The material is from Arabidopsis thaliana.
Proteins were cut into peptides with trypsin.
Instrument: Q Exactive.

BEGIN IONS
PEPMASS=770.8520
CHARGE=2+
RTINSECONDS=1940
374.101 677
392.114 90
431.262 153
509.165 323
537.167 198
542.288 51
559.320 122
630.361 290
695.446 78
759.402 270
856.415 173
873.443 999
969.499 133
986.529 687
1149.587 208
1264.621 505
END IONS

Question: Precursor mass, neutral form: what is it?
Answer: The neutral mass is 1539.689 Da, from (m/z − 1.00728) × 2.

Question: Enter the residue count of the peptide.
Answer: Number of residues: 13.

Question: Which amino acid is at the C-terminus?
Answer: It is lysine (K).

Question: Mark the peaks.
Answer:
y4: 431.262
y5: 559.320
y6: 630.361
y7: 759.402
y8: 873.443
y9: 986.529
y10: 1149.587
y11: 1264.621
b3: 392.114
y8-17: 856.415
y9-17: 969.499
b3-18: 374.101
b4-18: 537.167

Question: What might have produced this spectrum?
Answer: EM(ox)DYLNEAQNGIK [99%]

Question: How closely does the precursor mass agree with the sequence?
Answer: Against the calculated m/z of 770.8510, the error is +1.2 ppm.

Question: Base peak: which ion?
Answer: The ion observed at m/z 873.443 is y8. It represents the last 8 residues (NEAQNGIK), charge 1+.

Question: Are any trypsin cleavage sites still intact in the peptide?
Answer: None.